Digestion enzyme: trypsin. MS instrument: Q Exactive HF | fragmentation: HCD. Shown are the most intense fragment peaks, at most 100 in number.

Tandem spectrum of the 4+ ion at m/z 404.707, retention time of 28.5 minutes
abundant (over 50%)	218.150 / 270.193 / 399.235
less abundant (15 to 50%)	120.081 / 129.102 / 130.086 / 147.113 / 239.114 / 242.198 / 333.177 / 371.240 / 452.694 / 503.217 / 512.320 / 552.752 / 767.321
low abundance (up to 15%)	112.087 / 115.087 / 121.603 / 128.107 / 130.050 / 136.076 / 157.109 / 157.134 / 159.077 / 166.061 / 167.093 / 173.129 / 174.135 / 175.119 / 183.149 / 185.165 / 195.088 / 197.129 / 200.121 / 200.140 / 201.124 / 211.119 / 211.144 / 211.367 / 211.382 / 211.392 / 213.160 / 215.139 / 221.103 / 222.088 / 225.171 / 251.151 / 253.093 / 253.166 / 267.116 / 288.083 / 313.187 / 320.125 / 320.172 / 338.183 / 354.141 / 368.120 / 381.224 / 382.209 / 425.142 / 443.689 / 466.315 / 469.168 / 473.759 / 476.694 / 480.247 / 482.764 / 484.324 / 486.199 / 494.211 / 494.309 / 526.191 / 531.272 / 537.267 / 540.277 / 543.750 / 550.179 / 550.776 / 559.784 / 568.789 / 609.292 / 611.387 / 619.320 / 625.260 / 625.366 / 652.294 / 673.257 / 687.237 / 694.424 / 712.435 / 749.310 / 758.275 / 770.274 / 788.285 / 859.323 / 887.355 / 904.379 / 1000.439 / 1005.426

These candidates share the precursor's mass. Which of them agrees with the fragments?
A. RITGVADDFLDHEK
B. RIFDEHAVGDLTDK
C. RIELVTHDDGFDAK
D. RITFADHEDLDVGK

Option C. b and y ions matched to peaks: 3 for A, 2 for B, 23 for C and 3 for D.

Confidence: very high, 99%
Assignments: 112.087 is imm(R-NH3); 120.081 is imm(F); 129.102 is y1-H2O; 130.086 is y1-NH3; 147.113 is y1; 167.093 is y3²⁺; 185.165 is LV-CO internal; 200.121 is b3²⁺; 200.140 is y2-H2O; 201.124 is y2-NH3; 211.119 is TH-CO internal; 213.160 is LV internal; 218.150 is y2; 221.103 is TH-H2O internal; 239.114 is TH internal; 242.198 is a2; 253.093 is HD internal; 253.166 is b2-NH3; 270.193 is b2; 288.083 is DDG internal; 320.125 is DGF internal; 320.172 is VTH-H2O internal; 333.177 is y3; 338.183 is VTH internal; 354.141 is THD internal; 368.120 is HDD internal; 371.240 is a3; 381.224 is b3-H2O; 382.209 is b3-NH3; 399.235 is b3; 425.142 is HDDG internal; 443.689 is y8-H2O²⁺; 452.694 is y8²⁺; 469.168 is THDD internal; 473.759 is b8-H2O²⁺; 480.247 is y4; 482.764 is b8²⁺; 484.324 is a4; 494.211 is y9-H2O²⁺; 494.309 is b4-H2O; 503.217 is y9²⁺; 512.320 is b4; 531.272 is b9-H2O²⁺; 537.267 is y5; 540.277 is b9²⁺; 543.750 is y10-H2O²⁺; 552.752 is y10²⁺; 559.784 is b10-H2O²⁺; 568.789 is b10²⁺; 609.292 is y11²⁺; 611.387 is b5; 652.294 is y6; 694.424 is b6-H2O; 712.435 is b6; 749.310 is y7-H2O; 767.321 is y7; 887.355 is y8-NH3; 904.379 is y8; 1005.426 is y9